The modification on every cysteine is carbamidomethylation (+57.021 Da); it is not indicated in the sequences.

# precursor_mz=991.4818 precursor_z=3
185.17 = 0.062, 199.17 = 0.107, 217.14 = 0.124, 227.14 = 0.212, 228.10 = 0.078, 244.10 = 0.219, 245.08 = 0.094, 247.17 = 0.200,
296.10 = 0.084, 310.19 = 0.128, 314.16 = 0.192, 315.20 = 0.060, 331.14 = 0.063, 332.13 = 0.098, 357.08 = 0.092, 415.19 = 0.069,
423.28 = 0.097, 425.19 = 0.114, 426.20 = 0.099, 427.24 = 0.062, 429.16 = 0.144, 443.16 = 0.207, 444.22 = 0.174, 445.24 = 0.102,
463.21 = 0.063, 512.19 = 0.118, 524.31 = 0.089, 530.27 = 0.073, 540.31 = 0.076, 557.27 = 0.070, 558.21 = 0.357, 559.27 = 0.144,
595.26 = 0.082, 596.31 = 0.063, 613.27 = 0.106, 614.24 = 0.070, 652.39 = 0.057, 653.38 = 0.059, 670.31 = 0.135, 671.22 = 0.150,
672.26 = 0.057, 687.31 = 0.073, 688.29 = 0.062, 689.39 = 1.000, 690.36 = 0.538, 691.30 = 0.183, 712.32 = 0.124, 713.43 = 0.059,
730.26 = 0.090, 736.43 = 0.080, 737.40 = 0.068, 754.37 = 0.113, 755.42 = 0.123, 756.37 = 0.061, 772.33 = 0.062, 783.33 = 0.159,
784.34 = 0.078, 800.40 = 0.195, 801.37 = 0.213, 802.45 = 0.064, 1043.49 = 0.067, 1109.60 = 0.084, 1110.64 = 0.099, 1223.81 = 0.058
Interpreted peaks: y2+ (247.17), y4+ (463.21), y6+ (689.39), b2+ (244.10), b3+ (357.08), b7+ (801.37), b10+ (1110.64), b11+ (1223.81), b6-H2O+ (670.31), b7-H2O+ (783.33), b6-NH3+ or y6-H2O+ (671.22), y6+ iso1 (690.36), b7+ iso1 (802.45)
Suggested sequence: GWISEN[Deamidated]IPIVITTEPTDDTTVPESEDL (weak, 60%) / GWISENIPIVITTEPTDDTTVPESEDL as its M+1 isotope (very weak, 25%)
Protein: Myozenin-2 (MYOZ2, Q9NPC6)
Protein positions: 238-264
Measured neutral mass: 2971.424 Da

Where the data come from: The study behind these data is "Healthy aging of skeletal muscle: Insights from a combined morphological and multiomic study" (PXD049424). The sample originates from Homo sapiens. The digest was prepared with trypsin. The spectra come from Orbitrap Fusion Lumos, and fragmentation was by HCD. MS2 resolution: low (0.5 m/z tolerance).